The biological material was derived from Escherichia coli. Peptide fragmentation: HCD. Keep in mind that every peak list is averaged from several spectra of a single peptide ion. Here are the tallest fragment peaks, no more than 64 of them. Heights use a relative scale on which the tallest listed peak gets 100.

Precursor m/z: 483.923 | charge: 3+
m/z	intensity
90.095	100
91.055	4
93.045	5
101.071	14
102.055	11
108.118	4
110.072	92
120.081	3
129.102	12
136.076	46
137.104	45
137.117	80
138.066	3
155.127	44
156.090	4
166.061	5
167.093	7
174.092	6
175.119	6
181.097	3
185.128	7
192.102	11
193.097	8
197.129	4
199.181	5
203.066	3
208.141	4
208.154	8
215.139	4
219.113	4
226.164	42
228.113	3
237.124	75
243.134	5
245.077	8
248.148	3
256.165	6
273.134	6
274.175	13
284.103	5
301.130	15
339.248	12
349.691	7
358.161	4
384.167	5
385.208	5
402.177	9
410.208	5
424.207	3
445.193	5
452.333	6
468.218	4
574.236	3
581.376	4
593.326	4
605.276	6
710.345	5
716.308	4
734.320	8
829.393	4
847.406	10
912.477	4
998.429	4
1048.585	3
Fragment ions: 110.072: Imm-H, 137.117: y1-18, 237.124: a2, 136.076: Imm-Y, 155.127: y1, 226.164: y2, 301.130: int. YH, 274.175: int. HK[Label:13C(6)15N(2)], 339.248: y3, 102.055: Imm-E, 402.177: b3, 245.077: int. DE, 208.154: y2-18, 185.128: int. IA, 273.134: int. YH-28, 452.333: y4, 243.134: int. EL, 445.193: int. SDEL, 384.167: b3-18, 912.477: y8, 581.376: y5, 998.429: b8, 358.161: int. DEL, 593.326: y10(2+), 215.139: int. EL-28, 468.218: int. K[Label:13C(6)15N(2)]ESD, 203.066: int. SD, 1048.585: y9
Ranked matches:
- TYHK[Label:13C(6)15N(2)]ESDELIAK[Label:13C(6)15N(2)] (prob. 99%)
Calculated monoisotopic mass: 1448.7482 Da
Protein: Triosephosphate isomerase (tpiA, P0A858)
Residues: 100-111
Protein's organism: Escherichia coli
Order not fixed by the main ion series: T1-Y2, E5-D7